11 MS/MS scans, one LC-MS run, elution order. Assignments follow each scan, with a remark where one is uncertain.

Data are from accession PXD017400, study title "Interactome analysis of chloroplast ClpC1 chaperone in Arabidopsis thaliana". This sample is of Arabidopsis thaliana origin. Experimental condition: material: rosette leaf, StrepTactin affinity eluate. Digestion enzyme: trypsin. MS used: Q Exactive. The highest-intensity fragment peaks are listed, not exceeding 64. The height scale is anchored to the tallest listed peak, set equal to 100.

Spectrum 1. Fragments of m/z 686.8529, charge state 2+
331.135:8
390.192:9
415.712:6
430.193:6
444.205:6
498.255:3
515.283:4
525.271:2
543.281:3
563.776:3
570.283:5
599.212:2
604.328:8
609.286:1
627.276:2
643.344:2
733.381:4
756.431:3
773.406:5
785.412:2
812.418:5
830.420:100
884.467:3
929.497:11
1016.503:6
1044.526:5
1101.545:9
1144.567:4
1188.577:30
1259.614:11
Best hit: IASGDVPETIE[+57.0215]GK (confidence 55%); else IASGDVPETIEGK[+57.0215] (confidence 15%)
Positional isomers that this scan does not fully resolve.
Neutral mass: 1371.691 Da
Ion assignments (top candidate): y_3+ at 390.192 | y_7++ at 415.712 | b_5+ at 444.205 | a_6+ at 515.283 | b_6-H2O+ at 525.271 | b_6+ at 543.281 | y_5+ at 604.328 | y_6+ at 733.381 | y_7-H2O+ at 812.418 | y_7+ at 830.420 | y_8+ at 929.497 | y_9+ at 1044.526 | y_10+ at 1101.545 | y_11+ at 1188.577 | y_12+ at 1259.614

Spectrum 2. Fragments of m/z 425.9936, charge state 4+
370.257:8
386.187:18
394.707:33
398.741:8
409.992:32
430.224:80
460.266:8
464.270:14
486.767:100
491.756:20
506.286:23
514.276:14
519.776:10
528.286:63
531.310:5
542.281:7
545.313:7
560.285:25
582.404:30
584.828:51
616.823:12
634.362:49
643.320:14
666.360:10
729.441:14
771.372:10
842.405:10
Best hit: AIK[+57.0215]VIM[+15.9949]LAQEEARR (confidence 60%); else [+57.0215]-AIKVIM[+15.9949]LAQEEARR (confidence 25%)
Positional isomers that this scan does not fully resolve.
Neutral mass: 1699.945 Da
Ion assignments (top candidate): y_6-NH3++ at 386.187 | y_6++ at 394.707 | prec-CH4SO++++ at 409.992 | y_7++ at 430.224 | y_8++ at 486.767 | y_12+++ at 506.286 | y_4-NH3+ at 514.276 | y_9-CH4SO++ at 528.286 | y_4+ at 531.310 | K[+57.0215]VIM[+15.9949] internal at 545.313 | y_9++ at 560.285 | b_5+ at 582.404 | y_10-CH4SO++ at 584.828 | y_10++ at 616.823 | y_11-CH4SO++ at 634.362 | y_5-NH3+ at 643.320 | y_11++ at 666.360 | b_6+ at 729.441 | y_6-NH3+ at 771.372 | y_7-NH3+ at 842.405

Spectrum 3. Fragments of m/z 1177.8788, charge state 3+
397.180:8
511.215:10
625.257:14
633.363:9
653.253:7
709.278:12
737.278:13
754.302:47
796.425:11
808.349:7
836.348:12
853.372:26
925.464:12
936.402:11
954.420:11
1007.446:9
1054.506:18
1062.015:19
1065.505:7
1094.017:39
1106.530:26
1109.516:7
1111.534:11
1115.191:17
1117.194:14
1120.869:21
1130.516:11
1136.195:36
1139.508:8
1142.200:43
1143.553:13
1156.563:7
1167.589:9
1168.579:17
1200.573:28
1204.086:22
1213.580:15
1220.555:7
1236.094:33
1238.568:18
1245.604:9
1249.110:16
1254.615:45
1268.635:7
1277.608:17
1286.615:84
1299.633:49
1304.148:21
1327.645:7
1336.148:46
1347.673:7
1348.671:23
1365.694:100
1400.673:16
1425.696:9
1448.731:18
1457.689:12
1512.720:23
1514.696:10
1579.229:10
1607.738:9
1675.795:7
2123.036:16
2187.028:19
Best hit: MVGENNEVTASVGGGSSGNSK[+57.0215]M[+15.9949]PTLEEYGTNLTK (confidence 30%)
Neutral mass: 3530.615 Da
Ion assignments: y_6+ at 633.363 | y_7+ at 796.425 | y_8+ at 925.464 | y_9+ at 1054.506 | y_20-CH4SO++ at 1062.015 | y_19++ at 1065.505 | y_20++ at 1094.017 | y_10+ at 1167.589 | y_23-CH4SO++ at 1168.579 | y_23++ at 1200.573 | y_11+ at 1268.635 | y_12-H2O+ at 1347.673 | y_12-NH3+ at 1348.671 | y_12+ at 1365.694 | y_13-CH4SO+ at 1448.731 | y_13+ at 1512.720 | y_20-CH4SO+ at 2123.036 | y_20+ at 2187.028

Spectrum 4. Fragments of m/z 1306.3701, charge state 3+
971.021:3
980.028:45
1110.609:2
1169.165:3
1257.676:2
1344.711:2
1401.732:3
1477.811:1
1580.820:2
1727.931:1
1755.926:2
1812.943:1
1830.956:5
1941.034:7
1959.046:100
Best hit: SYNSSINIAVAVAINGGLITPVLQDADKLDLYLLSQK (confidence 55%)
Neutral mass: 3916.088 Da
Ion assignments: y_17-H2O++ at 971.021 | y_17++ at 980.028 | y_23++ at 1257.676 | b_20-H2O+ at 1941.034 | b_20+ at 1959.046

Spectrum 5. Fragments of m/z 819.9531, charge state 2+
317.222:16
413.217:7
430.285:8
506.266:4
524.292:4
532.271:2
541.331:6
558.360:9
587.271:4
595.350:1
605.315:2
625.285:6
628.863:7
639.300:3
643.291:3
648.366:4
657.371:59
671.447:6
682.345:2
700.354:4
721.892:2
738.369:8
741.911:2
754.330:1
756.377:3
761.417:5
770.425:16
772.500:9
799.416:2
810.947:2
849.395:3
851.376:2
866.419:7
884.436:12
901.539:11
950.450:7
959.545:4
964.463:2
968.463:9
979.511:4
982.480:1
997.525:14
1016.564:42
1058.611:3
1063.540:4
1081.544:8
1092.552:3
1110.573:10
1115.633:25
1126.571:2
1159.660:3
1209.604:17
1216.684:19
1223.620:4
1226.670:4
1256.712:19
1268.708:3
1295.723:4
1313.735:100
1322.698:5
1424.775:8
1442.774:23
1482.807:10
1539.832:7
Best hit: no confident match
Neutral mass: 1637.892 Da

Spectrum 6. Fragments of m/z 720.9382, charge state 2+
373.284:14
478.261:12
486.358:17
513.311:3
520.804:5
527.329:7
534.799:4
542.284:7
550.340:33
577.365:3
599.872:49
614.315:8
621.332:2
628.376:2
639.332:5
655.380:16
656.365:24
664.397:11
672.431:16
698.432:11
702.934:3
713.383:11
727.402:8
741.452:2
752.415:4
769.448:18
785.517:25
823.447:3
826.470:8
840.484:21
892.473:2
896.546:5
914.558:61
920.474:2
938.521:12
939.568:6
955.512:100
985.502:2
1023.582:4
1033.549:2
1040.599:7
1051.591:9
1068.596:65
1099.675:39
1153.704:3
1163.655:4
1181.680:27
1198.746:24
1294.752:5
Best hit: LEVK[+57.0215]EIADILLK (confidence 75%)
Neutral mass: 1439.862 Da
Ion assignments: y_3+ at 373.284 | b_8++ at 478.261 | b_9++ at 534.799 | y_9++ at 550.340 | y_10++ at 599.872 | b_5-NH3+ at 639.332 | b_5+ at 656.365 | y_11++ at 664.397 | y_6+ at 672.431 | a_6+ at 741.452 | b_6-NH3+ at 752.415 | b_6+ at 769.448 | y_7+ at 785.517 | b_7+ at 840.484 | y_8-H2O+ at 896.546 | y_8+ at 914.558 | b_8+ at 955.512 | a_9+ at 1040.599 | b_9+ at 1068.596 | y_9+ at 1099.675 | b_10+ at 1181.680 | y_10+ at 1198.746

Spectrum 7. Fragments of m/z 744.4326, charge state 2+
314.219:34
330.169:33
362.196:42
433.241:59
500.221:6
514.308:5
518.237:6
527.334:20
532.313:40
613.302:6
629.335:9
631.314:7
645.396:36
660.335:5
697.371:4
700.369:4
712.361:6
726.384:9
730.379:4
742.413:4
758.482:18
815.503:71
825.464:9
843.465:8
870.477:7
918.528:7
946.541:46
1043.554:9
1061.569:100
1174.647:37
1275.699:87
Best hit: not identified
Neutral mass: 1486.851 Da

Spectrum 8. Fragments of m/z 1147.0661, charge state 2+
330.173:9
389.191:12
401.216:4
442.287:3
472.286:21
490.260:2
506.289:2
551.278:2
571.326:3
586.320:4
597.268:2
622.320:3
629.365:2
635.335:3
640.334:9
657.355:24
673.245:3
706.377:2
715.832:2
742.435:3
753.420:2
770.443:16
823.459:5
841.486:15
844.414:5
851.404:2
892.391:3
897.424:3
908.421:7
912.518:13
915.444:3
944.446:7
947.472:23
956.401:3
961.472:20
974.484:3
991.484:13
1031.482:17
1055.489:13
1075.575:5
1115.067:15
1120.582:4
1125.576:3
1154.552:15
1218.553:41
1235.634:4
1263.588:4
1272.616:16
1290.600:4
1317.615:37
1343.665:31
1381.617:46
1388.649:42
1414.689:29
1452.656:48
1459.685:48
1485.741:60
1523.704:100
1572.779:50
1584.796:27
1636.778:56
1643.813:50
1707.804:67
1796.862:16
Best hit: SELAK[+57.0215]ALAAYYFGSEEAM[+15.9949]IR (confidence 35%)
Neutral mass: 2292.118 Da
Ion assignments: b_3+ at 330.173 | y_5-CH4SO+ at 571.326 | b_5+ at 586.320 | a_6+ at 629.365 | b_6-NH3+ at 640.334 | b_6+ at 657.355 | b_7-NH3+ at 753.420 | b_7+ at 770.443 | b_8-H2O+ at 823.459 | b_8+ at 841.486 | y_7+ at 851.404 | y_8+ at 908.421 | b_9+ at 912.518 | y_9-CH4SO+ at 991.484 | y_9+ at 1055.489 | b_10+ at 1075.575 | prec-CH4SO++ at 1115.067 | y_10-CH4SO+ at 1154.552 | y_10+ at 1218.553 | y_11-CH4SO+ at 1317.615 | y_11+ at 1381.617 | y_12-CH4SO+ at 1388.649 | y_12+ at 1452.656 | y_13-CH4SO+ at 1459.685 | y_13+ at 1523.704 | y_14-CH4SO+ at 1572.779 | y_14+ at 1636.778 | y_15-CH4SO+ at 1643.813 | y_15+ at 1707.804

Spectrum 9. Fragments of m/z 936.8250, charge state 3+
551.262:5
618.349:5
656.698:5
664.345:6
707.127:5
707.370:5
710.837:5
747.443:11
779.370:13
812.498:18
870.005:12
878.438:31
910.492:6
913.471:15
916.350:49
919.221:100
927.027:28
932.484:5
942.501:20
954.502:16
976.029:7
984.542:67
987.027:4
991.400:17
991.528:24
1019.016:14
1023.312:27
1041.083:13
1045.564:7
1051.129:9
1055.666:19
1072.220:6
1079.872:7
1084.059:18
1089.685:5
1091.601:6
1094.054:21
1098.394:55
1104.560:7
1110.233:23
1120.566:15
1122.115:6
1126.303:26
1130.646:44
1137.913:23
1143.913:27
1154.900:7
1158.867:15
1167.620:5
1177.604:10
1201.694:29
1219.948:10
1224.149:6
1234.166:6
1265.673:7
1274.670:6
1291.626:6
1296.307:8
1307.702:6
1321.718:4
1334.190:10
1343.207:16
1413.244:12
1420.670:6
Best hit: no confident match
Neutral mass: 2807.453 Da

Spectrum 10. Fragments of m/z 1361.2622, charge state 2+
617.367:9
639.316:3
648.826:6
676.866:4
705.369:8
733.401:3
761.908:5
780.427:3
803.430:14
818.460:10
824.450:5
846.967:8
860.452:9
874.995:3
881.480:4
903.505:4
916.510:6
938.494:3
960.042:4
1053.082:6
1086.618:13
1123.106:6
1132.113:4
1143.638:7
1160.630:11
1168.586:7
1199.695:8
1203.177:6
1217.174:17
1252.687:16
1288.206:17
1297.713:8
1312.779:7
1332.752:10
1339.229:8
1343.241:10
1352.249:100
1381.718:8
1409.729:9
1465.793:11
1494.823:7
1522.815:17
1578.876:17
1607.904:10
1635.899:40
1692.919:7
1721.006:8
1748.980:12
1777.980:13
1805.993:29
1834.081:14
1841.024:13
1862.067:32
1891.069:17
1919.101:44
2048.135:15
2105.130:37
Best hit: RLGH[+57.0215]NFVGTEQILLGLIGEGTGIAAK (confidence 50%); else RLGHNFVGTE[+57.0215]QILLGLIGEGTGIAAK (confidence 5%)
Positional isomers that this scan does not fully resolve.
Neutral mass: 2720.510 Da
Ion assignments (top candidate): y_7+ at 617.367 | b_13++ at 761.908 | y_9+ at 803.430 | b_14++ at 818.460 | b_15++ at 846.967 | b_7+ at 881.480 | b_16++ at 903.505 | y_10+ at 916.510 | b_8+ at 938.494 | b_17++ at 960.042 | b_19++ at 1053.082 | y_12+ at 1086.618 | b_21-H2O++ at 1123.106 | b_21++ at 1132.113 | b_22++ at 1160.630 | b_10+ at 1168.586 | y_13+ at 1199.695 | b_23++ at 1217.174 | b_24++ at 1252.687 | b_25++ at 1288.206 | y_14+ at 1312.779 | prec-H2O++ at 1352.249 | b_12+ at 1409.729 | a_13+ at 1494.823 | b_13+ at 1522.815 | a_14+ at 1607.904 | b_14+ at 1635.899 | b_15+ at 1692.919 | b_16+ at 1805.993 | y_19+ at 1841.024 | b_17+ at 1919.101 | b_19+ at 2105.130

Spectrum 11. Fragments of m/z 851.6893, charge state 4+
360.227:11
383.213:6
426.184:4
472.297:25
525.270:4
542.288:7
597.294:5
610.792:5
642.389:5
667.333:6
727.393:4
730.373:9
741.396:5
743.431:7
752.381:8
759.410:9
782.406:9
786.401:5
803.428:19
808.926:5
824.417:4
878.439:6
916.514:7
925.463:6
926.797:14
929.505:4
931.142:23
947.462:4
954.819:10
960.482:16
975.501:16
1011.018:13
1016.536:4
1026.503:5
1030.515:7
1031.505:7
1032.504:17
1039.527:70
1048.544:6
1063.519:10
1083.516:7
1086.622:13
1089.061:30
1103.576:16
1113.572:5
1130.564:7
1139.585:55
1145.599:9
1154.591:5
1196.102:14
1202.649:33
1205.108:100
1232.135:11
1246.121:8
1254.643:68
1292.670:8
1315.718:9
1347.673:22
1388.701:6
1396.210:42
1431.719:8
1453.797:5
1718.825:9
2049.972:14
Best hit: ASVANVAPWVMTVGAGTLDRDFPAFANLGN[+0.9840]GKR (confidence 70%); else ASVANVAPWVMTVGAGTLDRDFPAFAN[+0.9840]LGNGKR (confidence 20%)
Positional isomers that this scan does not fully resolve.
Neutral mass: 3402.728 Da
Ion assignments (top candidate): b_6-NH3+ at 525.270 | b_6+ at 542.288 | y_7+ at 759.410 | y_14++ at 782.406 | b_9-H2O+ at 878.439 | y_26+++ at 931.142 | y_27+++ at 954.819 | y_9-NH3+ at 960.482 | y_18++ at 975.501 | y_19++ at 1011.018 | y_20-H2O++ at 1030.515 | y_20++ at 1039.527 | y_10+ at 1048.544 | y_21++ at 1089.061 | y_22-H2O++ at 1130.564 | y_22++ at 1139.585 | y_11+ at 1145.599 | y_23-H2O++ at 1196.102 | y_23++ at 1205.108 | y_24-NH3++ at 1246.121 | y_24++ at 1254.643 | y_12+ at 1292.670 | y_25++ at 1347.673 | y_26++ at 1396.210 | y_27++ at 1431.719